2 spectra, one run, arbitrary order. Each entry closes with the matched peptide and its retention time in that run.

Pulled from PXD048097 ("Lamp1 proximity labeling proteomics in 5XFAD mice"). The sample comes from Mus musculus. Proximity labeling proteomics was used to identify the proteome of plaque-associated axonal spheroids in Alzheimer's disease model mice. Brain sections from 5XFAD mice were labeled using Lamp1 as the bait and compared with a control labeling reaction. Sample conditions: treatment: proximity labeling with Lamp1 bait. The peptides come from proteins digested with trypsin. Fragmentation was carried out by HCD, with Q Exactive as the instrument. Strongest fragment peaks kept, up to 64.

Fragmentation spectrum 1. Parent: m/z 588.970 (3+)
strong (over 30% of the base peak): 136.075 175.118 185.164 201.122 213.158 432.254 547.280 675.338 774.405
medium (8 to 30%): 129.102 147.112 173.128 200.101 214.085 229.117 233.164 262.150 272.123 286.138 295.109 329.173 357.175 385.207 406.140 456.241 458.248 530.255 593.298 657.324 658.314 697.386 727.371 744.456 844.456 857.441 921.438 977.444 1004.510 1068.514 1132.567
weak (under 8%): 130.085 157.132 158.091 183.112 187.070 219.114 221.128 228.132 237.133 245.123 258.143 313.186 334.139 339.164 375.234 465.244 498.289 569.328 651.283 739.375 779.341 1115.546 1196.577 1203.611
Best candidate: IVGDLAQFM(ox)VQN(deam)GLSR - 99%
Annotated peaks: 158.091 [y1-NH3], 173.128 [int(LS-CO)], 175.118 [y1], 183.112 [int(LS-H2O)], 185.164 [a2], 200.101 [int(AQ)], 201.122 [int(LS)], 213.158 [b2], 228.132 [int(VQ)], 229.117 [int(DL)], 245.123 [y2-NH3], 258.143 [int(GLS)], 262.150 [y2], 272.123 [int(VGD)], 286.138 [int(GDL)], 295.109 [int(FM(ox))], 313.186 [int(LAQ)], 357.175 [int(GDLA)], 375.234 [y3], 385.207 [b4], 432.254 [y4], 498.289 [b5], 530.255 [y5-NH3], 547.280 [y5], 569.328 [b6], 657.324 [y6-H2O], 658.314 [y6-NH3], 675.338 [y6], 697.386 [b7], 774.405 [y7], 844.456 [b8], 857.441 [y8-CH4SO], 921.438 [y8], 1004.510 [y9-CH4SO], 1068.514 [y9], 1132.567 [y10-CH4SO], 1196.577 [y10], 1203.611 [y11-CH4SO]
RT: 120.9 min

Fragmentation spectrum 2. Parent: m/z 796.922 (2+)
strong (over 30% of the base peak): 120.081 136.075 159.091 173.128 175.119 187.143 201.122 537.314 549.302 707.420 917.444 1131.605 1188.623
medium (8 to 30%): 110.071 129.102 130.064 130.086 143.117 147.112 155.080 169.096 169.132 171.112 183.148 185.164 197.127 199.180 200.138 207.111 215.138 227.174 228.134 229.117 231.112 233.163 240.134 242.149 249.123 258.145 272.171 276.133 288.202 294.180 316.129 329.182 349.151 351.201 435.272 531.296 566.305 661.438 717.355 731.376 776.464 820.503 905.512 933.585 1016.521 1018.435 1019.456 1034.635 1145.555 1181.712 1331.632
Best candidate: IGSFGPQ(deam)EDLLFLR - 98%
Annotated peaks: 120.081 [F immonium], 143.117 [a2], 171.112 [b2], 175.119 [y1], 240.134 [b3-H2O], 258.145 [b3], 288.202 [y2], 349.151 [int(GSFG)], 435.272 [y3], 566.305 [y9 2+], 661.438 [y5], 731.376 [y13-H2O 2+], 776.464 [y6], 905.512 [y7], 1131.605 [y9], 1188.623 [y10]
RT: 156.2 min